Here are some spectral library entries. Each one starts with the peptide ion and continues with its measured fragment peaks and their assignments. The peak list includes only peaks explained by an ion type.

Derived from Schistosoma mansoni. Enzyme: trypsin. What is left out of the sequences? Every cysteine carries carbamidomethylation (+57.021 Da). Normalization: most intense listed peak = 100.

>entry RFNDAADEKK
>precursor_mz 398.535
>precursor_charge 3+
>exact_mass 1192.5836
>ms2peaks
- (84.080,62) imm. K-NH3
- (87.056,7) imm. N
- (88.040,21) imm. D
- (102.055,4) imm. E
- (129.102,73) y1-H2O
- (130.086,6) y1-NH3
- (275.207,9) y2
- (386.241,6) y3-H2O
- (418.219,26) b3
- (516.217,11) b4-NH3
- (519.276,12) y4
- (533.247,100) b4
- (590.314,13) y5
- (604.283,13) b5
//
Estimated confidence: 0.99

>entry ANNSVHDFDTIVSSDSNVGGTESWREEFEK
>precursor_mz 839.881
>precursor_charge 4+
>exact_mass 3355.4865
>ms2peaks
- (253.094,3) int HD
- (258.146,6) y2-H2O
- (276.156,5) y2
- (423.225,7) y3
- (515.188,3) int HDFD
- (542.724,3) b10-NH3++
- (623.291,7) b6
- (738.317,8) b7
- (837.408,6) y6
- (885.384,9) b8
- (1000.409,29) b9
- (1083.450,55) b10-H2O
- (1101.457,70) b10
- (1110.524,17) y8
- (1196.534,28) b11-H2O
- (1214.539,33) b11
- (1239.559,10) y9
- (1397.622,16) y11
- (1437.630,6) y12-NH3
- (1454.654,100) y12
- (1553.715,14) y13
- (2043.889,36) y18
//
Estimated confidence: 0.99

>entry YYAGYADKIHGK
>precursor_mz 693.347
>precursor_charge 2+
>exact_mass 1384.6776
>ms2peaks
- (110.071,6) imm. H
- (129.102,28) y1-H2O
- (130.086,5) y1-NH3
- (136.076,100) imm. Y
- (147.113,8) y1
- (195.088,4) int HG
- (204.134,16) y2
- (292.129,9) int YAG
- (299.139,86) a2
- (323.184,2) y3-H2O
- (327.134,27) b2
- (341.193,22) y3
- (398.171,4) b3
- (427.198,3) a4
- (454.278,7) y4
- (455.193,4) b4
- (582.372,8) y5
- (697.403,12) y6
- (768.435,19) y7
- (931.492,7) y8
- (988.520,33) y9
- (1041.539,3) y10-H2O
- (1045.491,2) b9
- (1059.561,54) y10
//
Estimated confidence: 0.99